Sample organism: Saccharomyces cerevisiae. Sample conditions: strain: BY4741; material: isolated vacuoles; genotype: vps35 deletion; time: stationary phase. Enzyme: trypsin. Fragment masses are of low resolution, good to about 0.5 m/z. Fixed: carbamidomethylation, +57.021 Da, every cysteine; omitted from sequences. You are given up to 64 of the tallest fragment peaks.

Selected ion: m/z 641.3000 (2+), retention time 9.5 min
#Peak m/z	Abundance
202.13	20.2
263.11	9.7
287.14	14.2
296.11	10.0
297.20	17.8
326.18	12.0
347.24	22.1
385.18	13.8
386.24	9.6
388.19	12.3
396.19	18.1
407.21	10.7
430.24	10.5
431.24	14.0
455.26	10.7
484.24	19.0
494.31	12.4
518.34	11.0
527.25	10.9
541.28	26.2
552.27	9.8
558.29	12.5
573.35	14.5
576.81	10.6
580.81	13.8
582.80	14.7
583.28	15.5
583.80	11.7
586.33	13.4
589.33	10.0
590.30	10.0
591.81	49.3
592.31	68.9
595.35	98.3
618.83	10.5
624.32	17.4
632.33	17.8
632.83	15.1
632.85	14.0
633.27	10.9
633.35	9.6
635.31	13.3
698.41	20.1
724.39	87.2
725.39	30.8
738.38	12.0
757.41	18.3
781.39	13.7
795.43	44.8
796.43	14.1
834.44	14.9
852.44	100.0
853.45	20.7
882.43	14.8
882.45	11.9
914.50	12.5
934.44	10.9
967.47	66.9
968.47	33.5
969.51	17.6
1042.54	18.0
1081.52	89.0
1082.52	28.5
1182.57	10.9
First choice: VTNDGAEFTEAK
Confidence: 99%
Molecular formula: C54H84N14O22
Precursor mass error: -2.3 ppm
Share of listed intensity explained: 59%
Assignments: y3 = 347.24; y5 = 595.35; y6 = 724.39; y7 = 795.43; y8 = 852.44; y9 = 967.47; y9(2+) = 484.24; y10 = 1081.52; y11 = 1182.57; y11(2+) = 591.81; b4 = 430.24; b6 = 558.29; b8 = 834.44; y4-17 = 431.24; b3-18 = 297.20; a3 = 287.14; b6-17 or y10(2+) = 541.28; precursor-18(2+) = 632.33; y6 isotope = 725.39; y7 isotope = 796.43; y8 isotope = 853.45; y9 isotope = 968.47; y10 isotope = 1082.52